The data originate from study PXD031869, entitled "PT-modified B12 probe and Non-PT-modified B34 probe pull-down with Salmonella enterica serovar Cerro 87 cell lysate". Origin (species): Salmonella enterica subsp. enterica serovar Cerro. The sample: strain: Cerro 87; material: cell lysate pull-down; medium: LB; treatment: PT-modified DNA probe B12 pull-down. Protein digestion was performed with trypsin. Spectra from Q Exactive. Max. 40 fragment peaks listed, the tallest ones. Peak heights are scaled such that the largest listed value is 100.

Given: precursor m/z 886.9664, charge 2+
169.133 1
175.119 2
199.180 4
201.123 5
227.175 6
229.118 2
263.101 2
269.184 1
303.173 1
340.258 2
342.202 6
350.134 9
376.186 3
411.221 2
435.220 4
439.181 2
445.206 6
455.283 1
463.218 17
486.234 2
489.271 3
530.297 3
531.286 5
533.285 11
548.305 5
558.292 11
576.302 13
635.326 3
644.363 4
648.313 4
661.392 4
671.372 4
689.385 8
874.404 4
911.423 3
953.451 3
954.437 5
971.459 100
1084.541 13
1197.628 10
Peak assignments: y1 (175.119), y3 (303.173), y5 (533.285), y6 (648.313), y8 (874.404), y9 (971.459), y9(2+) (486.234), y10 (1084.541), y11 (1197.628), b2 (201.123), b4 (463.218), b5 (576.302), b6 (689.385), y9-H2O (953.451), y9-NH3 (954.437), b4-H2O (445.206), b5-H2O (558.292), b6-H2O (671.372), a4 (435.220), a5 (548.305), a6 (661.392), internal IL-CO (199.180), internal IL (227.175), internal DI (229.118), internal FD (263.101), internal ILI (340.258), internal DIL (342.202), internal SFD (350.134), internal FDI (376.186), internal PPED (439.181), internal DILI (455.283), internal FDIL (489.271)
Candidates:
* LSFDILIPPEDVMGAR [0.99]
Modified residues: none
Elemental formula: C80H129N19O24S
Calculated mass: 1771.9179 Da
Explained intensity: 93%
Bonds covered: 10 of 15
Order taken from the database: L1-S2, F3-D4, P9-E10, V12-M13, G14-A15